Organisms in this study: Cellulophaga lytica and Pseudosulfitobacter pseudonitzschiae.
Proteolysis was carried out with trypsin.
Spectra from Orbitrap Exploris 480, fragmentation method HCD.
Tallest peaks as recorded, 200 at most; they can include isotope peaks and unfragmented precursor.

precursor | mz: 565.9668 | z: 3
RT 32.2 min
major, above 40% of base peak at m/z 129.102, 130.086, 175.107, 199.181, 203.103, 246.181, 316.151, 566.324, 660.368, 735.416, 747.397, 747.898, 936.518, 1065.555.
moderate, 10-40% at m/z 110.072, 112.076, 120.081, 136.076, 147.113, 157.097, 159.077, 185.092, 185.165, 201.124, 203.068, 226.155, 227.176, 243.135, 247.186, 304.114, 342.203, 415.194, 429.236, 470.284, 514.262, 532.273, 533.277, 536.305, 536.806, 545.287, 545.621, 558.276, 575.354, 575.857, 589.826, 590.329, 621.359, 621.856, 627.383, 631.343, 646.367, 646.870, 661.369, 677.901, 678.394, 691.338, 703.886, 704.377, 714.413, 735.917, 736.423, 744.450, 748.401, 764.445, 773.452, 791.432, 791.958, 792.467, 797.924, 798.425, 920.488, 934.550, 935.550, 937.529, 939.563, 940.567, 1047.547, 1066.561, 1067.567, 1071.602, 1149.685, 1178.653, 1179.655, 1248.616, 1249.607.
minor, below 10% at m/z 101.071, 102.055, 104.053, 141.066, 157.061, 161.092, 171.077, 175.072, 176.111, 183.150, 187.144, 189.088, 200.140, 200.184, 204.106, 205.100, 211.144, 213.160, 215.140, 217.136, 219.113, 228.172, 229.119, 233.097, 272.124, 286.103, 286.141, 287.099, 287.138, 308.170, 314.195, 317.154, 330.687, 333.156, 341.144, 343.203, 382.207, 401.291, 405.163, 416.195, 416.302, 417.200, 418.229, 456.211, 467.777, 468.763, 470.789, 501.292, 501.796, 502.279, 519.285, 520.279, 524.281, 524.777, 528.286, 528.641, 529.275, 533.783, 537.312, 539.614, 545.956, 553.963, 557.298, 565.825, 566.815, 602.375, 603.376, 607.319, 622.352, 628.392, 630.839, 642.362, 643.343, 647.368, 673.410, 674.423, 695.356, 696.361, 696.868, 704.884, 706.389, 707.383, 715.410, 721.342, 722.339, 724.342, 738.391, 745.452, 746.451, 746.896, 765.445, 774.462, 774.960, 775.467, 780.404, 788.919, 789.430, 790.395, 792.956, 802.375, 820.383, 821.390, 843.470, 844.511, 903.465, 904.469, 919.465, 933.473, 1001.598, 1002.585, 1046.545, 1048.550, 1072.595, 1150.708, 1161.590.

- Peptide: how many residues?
  Residues: 15.

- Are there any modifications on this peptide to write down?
  No modifications to list.

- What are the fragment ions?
  y1 = 147.113, y2 = 246.181, y4 = 418.229, y5 = 532.273, y6 = 660.368, y6++ = 330.687, y7 = 773.452, y8 = 936.518, y8++ = 468.763, y9 = 1065.555, y10 = 1178.653, y10++ = 589.826, y11++ = 646.367, y12++ = 703.886, y13++ = 747.397, y14++ = 797.924, b2 = 203.103, b4 = 405.163, y1-H2O = 129.102, y1-NH3 = 130.086, y2-H2O = 228.172, y5-H2O = 514.262, y6-H2O = 642.362, y6-NH3 = 643.343, y9-H2O = 1047.547, y9-H2O++ = 524.281, y13-H2O++ = 738.391, y14-H2O++ = 788.919, b2-H2O = 185.092, b3-H2O = 272.124, a2 = 175.107, TS-CO internal = 161.092, TS-H2O internal = 171.077, SD-CO internal = 175.072, TS internal = 189.088, LL-CO internal = 199.181, DL-CO internal = 201.124, SD internal = 203.068, LE-CO internal = 215.140, LL internal = 227.176, DL internal = 229.119, LE internal = 243.135, TSD-H2O internal = 286.103, NGD internal = 287.099, TSD internal = 304.114, SDL internal = 316.151, DLL internal = 342.203, KNGD internal = 415.194, TSDL internal = 417.200, SDLL internal = 429.236, LLEY internal = 519.285, immonium E = 102.055, immonium Y = 136.076, a2 13C = 176.111, LL-CO internal 13C = 200.184, b2 13C = 204.106, y2 13C = 247.186, SDL internal 13C = 317.154, KNGD internal 13C = 416.195, y10++ 13C = 590.329, y11++ 13C = 646.870, y11++ 13C2 = 647.368, y6 13C = 661.369, y13++ 13C = 747.898, y13++ 13C2 = 748.401, y7 13C = 774.462, y7 13C2 = 775.467, y14++ 13C = 798.425, y8 13C = 937.529, y9-H2O 13C = 1048.550, y9 13C = 1066.561, y9 13C2 = 1067.567, y10 13C = 1179.655

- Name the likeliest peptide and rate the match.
  #1 TTSDLLEYIKNGDVK (99%)